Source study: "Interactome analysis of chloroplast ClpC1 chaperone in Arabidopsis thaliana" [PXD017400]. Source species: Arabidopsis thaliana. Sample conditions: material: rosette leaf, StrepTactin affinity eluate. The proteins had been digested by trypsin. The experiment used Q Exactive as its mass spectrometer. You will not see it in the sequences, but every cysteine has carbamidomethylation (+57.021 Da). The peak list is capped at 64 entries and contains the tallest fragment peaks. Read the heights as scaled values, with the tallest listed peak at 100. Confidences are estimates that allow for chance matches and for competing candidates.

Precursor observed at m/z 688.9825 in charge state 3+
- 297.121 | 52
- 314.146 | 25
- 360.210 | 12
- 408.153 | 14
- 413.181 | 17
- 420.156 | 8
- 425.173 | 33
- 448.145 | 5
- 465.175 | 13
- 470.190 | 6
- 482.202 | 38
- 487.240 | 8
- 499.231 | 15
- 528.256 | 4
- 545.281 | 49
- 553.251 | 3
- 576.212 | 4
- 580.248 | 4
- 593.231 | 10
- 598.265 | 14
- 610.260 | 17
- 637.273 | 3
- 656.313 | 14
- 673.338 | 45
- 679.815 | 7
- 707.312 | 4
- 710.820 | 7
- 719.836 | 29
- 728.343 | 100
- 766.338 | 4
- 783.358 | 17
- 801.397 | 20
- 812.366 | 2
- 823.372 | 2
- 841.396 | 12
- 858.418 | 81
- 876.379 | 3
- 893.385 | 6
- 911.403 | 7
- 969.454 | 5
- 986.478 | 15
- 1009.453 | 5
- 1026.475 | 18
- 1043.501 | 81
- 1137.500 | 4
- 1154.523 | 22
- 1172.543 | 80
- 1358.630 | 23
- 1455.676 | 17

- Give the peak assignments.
  297.12 (b3) | 314.15 (int. GQQ) | 408.15 (b4-NH3) | 413.18 (int. PWE) | 465.18 (b5-NH3) | 482.20 (b5) | 528.26 (y5-NH3) | 545.28 (y5) | 593.23 (b6-NH3) | 598.27 (int. PWEGQ) | 610.26 (b6) | 656.31 (y6-NH3) | 673.34 (y6) | 679.82 (y12 2+) | 707.31 (b7) | 728.34 (y13 2+) | 783.36 (y14-H2O 2+) | 801.40 (y7) | 812.37 (y15-NH3 2+) | 841.40 (y8-NH3) | 858.42 (y8) | 893.39 (b8) | 969.45 (y9-NH3) | 986.48 (y9) | 1026.48 (y10-NH3) | 1043.50 (y10) | 1154.52 (y11-H2O) | 1172.54 (y11) | 1358.63 (y12) | 1455.68 (y13)

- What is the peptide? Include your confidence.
  (-17.03)-QGQQGQPWEGQGQQGQQGR
Match probability: 99%

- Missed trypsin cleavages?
  None present.

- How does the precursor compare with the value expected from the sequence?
  Theoretical m/z 688.9792; mass error +4.8 ppm.

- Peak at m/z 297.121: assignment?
  Ion: b3. m/z: 297.121. Corresponds to the first 3 residues (QGQ), charge 1+.